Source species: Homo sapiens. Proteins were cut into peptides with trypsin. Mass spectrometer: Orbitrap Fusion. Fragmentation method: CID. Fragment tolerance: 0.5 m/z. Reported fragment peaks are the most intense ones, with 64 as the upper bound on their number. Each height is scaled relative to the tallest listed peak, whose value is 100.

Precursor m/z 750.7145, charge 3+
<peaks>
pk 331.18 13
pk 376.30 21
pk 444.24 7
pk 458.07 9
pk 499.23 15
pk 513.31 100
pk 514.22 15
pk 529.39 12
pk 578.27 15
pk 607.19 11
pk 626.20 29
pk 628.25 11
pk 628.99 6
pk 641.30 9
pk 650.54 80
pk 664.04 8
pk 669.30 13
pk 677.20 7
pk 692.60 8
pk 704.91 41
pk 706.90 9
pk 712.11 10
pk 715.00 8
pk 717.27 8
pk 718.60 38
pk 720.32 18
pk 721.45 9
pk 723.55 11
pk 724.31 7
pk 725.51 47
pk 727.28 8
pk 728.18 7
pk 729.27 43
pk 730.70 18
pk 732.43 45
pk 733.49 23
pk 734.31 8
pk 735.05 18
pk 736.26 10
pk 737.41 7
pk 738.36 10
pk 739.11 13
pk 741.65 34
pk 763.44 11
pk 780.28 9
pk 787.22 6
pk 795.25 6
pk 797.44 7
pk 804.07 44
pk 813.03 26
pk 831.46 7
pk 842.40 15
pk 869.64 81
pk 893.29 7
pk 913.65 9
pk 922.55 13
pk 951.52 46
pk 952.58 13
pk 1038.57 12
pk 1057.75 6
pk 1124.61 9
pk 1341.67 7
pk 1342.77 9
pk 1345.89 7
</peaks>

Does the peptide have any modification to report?
Yes, the peptide is modified: a TMT 6/10/11-plex tag on the N-terminus, carbamidomethylation on C9 and acetylation on K17.

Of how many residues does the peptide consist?
18 residues in total.

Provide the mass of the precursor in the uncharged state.
Subtract 1.00728 from the m/z and multiply the result by 3: 2249.122 Da.

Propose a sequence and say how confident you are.
(+229.16)-TPAPEPEPC(+57.02)EASELPAK(+42.01)R
Confidence: secure

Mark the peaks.
513.31 [y4], 842.40 [y7], 650.54 [y11^2], 715.00 [y12^2], 763.44 [y13^2], 331.18 [b1], 499.23 [b3], 725.51 [b5], 951.52 [b7], 669.30 [b10^2], 704.91 [b11^2], 813.03 [b13^2], 869.64 [b14^2], 1038.57 [b17^2], 738.36 [y6-NH3], 578.27 [b4-H2O], 804.07 [b13-H2O^2], 514.22 [y4 13C], 952.58 [b7 13C]

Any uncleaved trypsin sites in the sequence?
No.